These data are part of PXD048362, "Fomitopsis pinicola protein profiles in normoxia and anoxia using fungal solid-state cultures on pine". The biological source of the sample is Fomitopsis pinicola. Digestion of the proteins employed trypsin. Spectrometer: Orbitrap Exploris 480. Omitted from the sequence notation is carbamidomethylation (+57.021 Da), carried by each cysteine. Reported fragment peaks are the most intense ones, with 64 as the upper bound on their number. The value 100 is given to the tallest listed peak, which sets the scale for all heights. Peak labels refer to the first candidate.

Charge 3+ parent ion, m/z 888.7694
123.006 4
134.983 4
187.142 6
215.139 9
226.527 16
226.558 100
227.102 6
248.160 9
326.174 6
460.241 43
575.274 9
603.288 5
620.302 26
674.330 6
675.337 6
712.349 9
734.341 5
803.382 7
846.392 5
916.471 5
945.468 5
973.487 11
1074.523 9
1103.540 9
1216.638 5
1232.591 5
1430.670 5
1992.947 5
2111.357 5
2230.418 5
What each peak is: 460.24 (y4); 620.30 (b5); 973.49 (y9); 248.16 (y2); 1074.52 (y10); 575.27 (y5); 1103.54 (b10); 803.38 (y7); 326.17 (internal VPE); 674.33 (y6); 227.10 (b2-NH3); 603.29 (b5-NH3); 1216.64 (b11); 1232.59 (y12); 1430.67 (y14-H2O); 945.47 (b8); 846.39 (b7); 916.47 (y8)
Best candidate: KDNYVPEVSALDTSATGLEVDPDTK
Confidence: 0.99
Molecular formula: C114H182N28O45
Monoisotopic mass: 2663.2814 Da
Precursor error: +1.9 ppm
Explained intensity: 51%
Bonds covered: 14 of 24
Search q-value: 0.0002
Protein match: 40S ribosomal protein S17 (FOMPIDRAFT_1025604, S8FB91)
Observed mass: 2663.286 Da